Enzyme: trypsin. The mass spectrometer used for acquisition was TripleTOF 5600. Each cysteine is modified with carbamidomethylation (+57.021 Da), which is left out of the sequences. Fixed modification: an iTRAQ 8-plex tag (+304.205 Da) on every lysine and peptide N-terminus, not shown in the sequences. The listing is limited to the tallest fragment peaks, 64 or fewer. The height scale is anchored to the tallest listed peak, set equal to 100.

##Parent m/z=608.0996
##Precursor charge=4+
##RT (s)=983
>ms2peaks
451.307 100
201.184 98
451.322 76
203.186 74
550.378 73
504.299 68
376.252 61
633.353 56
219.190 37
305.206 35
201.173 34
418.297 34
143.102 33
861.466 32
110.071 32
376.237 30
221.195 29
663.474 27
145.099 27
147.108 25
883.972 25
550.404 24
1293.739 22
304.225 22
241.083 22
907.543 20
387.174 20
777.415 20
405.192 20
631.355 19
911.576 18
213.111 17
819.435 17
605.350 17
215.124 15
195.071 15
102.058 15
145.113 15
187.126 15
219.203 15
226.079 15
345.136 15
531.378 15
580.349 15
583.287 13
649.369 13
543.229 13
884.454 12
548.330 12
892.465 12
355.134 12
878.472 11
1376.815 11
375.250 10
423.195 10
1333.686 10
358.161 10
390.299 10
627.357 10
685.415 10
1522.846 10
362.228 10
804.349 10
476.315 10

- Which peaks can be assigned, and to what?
  y1: 451.322
y2: 550.378
y3: 663.474
y5: 907.543
b1: 376.252
b2: 504.299
b3: 633.353
b5: 861.466
b6: 1293.739
b8: 1522.846
b10^2: 883.972
b7-H2O: 1376.815
a2: 476.315
a3: 605.350
internal ELD: 358.161

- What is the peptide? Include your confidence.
  #1 AQELDKTQDELVK	99%

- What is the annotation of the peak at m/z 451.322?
  m/z: 451.322 | Ion: y1 | Description: the last residue (K), charge 1+

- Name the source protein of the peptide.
  Erythrocyte membrane protein band 4.1-like 3 (Epb41l3, A6KF70), residues 734 to 746 (shared; other genes: 1).

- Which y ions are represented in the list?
  y1, y2, y3 and y5.

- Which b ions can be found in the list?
  b1, b2, b3, b5, b6, b8 and b10.